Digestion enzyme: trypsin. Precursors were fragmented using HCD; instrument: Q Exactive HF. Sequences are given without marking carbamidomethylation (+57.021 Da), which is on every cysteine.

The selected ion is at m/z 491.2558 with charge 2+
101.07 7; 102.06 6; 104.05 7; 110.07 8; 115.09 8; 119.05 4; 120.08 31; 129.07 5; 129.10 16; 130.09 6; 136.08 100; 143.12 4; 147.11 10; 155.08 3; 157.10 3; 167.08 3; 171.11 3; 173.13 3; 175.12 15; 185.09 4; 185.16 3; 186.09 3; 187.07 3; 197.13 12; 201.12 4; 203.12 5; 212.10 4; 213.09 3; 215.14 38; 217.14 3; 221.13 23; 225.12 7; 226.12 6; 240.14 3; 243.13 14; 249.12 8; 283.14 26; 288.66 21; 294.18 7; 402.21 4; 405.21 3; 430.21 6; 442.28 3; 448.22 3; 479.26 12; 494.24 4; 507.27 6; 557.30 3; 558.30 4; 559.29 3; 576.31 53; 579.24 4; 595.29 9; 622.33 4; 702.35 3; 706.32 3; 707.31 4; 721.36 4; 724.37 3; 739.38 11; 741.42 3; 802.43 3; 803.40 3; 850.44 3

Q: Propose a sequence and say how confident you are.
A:
#1 ELYPGQFK, 0.99

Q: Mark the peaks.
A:
- 136.08: Y immonium
- 576.31: y5
- 215.14: a2
- 120.08: F immonium
- 283.14: PGQ internal
- 288.66: y5^2
- 129.10: y1-18
- 243.13: b2
- 479.26: y4
- 739.38: y6
- 147.11: y1
- 294.18: y2
- 101.07: Q immonium
- 225.12: b2-18
- 430.21: PGQF internal
- 102.06: a1
- 130.09: y1-17
- 405.21: y3-17
- 559.29: y5-17
- 240.14: y4^2
- 155.08: PG internal
- 186.09: GQ internal

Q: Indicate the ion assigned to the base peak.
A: Peak m/z 136.08 -> Y immonium: the immonium ion of tyrosine.

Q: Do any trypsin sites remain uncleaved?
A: No missed sites.

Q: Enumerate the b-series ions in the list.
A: b2.